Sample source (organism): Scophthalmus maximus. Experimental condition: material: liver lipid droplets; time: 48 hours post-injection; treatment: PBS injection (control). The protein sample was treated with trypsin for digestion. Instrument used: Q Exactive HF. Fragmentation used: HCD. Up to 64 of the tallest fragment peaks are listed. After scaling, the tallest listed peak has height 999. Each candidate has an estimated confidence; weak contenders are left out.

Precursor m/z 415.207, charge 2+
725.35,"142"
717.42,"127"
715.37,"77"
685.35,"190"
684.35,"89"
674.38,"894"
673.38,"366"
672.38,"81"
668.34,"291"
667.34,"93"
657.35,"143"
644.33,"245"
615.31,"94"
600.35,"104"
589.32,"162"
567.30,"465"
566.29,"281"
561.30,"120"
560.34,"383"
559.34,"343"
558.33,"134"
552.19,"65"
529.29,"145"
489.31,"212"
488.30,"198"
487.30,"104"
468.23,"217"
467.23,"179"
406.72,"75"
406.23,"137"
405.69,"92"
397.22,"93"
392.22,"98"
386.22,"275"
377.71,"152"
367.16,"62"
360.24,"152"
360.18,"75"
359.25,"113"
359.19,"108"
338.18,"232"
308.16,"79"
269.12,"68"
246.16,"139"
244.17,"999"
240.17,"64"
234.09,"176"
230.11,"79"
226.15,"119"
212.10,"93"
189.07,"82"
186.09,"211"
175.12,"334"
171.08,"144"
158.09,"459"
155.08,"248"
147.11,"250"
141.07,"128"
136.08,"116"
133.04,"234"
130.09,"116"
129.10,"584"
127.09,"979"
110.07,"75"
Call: NADGIDPK [99%]
Molecular formula: C34H56N10O14 | Calculated monoisotopic mass: 828.3977 Da | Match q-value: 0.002 | Termini: one end was not made by the enzyme | Order not fixed by the main ion series: G4-I5
Peak labels: 244.17 (y(2)), 129.10 (y(1)-18), 158.09 (a(2)), 147.11 (y(1)), 644.33 (y(6)), 186.09 (b(2)), 529.29 (y(5)), 226.15 (y(2)-18), 130.09 (y(1)-17), 359.19 (y(3)), 715.37 (y(7))